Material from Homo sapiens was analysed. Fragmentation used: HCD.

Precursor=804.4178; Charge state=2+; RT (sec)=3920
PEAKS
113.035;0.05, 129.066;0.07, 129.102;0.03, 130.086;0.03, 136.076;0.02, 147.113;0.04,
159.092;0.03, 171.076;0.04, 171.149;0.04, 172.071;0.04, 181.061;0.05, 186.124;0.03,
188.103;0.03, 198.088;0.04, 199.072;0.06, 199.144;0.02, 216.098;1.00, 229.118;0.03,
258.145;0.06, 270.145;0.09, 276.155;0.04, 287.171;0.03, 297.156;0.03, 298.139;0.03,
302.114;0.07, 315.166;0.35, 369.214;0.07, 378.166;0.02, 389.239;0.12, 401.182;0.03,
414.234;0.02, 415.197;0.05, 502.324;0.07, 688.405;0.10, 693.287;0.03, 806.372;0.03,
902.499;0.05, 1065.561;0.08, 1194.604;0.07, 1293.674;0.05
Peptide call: TNVVEYVDWILEK [99%]
Modified residues: none; Calculated monoisotopic mass: 1606.8243 Da; Explained intensity: 85%; Backbone bonds with an ion: 10 of 12; Order taken from the database: T1-N2, V7-D8
Explained peaks:
147.113 → y(1)
276.155 → y(2)
389.239 → y(3)
502.324 → y(4)
688.405 → y(5)
902.499 → y(7)
1065.561 → y(8)
1194.604 → y(9)
1293.674 → y(10)
216.098 → b(2)
315.166 → b(3)
414.234 → b(4)
129.102 → y(1)-18
130.086 → y(1)-17
258.145 → y(2)-18
198.088 → b(2)-18
199.072 → b(2)-17
297.156 → b(3)-18
298.139 → b(3)-17
188.103 → a(2)
287.171 → a(3)
171.149 → int. VV-28
199.144 → int. VV
229.118 → int. VE
302.114 → int. DW
378.166 → int. YVD
401.182 → int. VDW
415.197 → int. DWI
136.076 → immonium Y
159.092 → immonium W